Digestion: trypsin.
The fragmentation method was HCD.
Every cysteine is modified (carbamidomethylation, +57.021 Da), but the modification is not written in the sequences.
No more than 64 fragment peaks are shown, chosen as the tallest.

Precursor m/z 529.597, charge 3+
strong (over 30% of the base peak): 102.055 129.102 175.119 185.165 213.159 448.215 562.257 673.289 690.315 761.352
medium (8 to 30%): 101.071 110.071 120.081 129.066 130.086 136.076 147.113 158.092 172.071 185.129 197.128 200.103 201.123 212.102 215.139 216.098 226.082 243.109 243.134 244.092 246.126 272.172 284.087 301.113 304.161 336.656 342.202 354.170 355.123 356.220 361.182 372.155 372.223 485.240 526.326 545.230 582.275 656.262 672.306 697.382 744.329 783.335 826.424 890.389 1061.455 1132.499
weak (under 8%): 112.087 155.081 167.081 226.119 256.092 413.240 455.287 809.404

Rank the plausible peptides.
VLELAGNEAQNSGER
Estimated probability: 99%

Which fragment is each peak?
Imm-Q (101.07) | Imm-E (102.06) | Imm-R-NH3 (112.09) | int. AG (129.07) | y1-NH3 (158.09) | int. GN (172.07) | y1 (175.12) | int. LA (185.13) | a2 (185.17) | int. AQ (200.10) | b2 (213.16) | int. LE-CO (215.14) | y4-NH3(2+) (216.10) | int. NE-H2O (226.08) | int. QN (243.11) | int. LE (243.13) | int. NE (244.09) | int. GNE (301.11) | y2 (304.16) | y6-H2O(2+) (336.66) | b3 (342.20) | int. LEL (356.22) | y3 (361.18) | y4 (448.22) | b4 (455.29) | b5 (526.33) | y5-NH3 (545.23) | y5 (562.26) | y6-H2O (672.31) | y6-NH3 (673.29) | y6 (690.32) | b7 (697.38) | y7-NH3 (744.33) | y7 (761.35) | b8-NH3 (809.40) | b8 (826.42) | y8 (890.39) | y10 (1061.46) | y11 (1132.50)

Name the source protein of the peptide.
Histone H2A-Bbd type 2/3 (H2AB2, P0C5Z0), residues 67 to 81.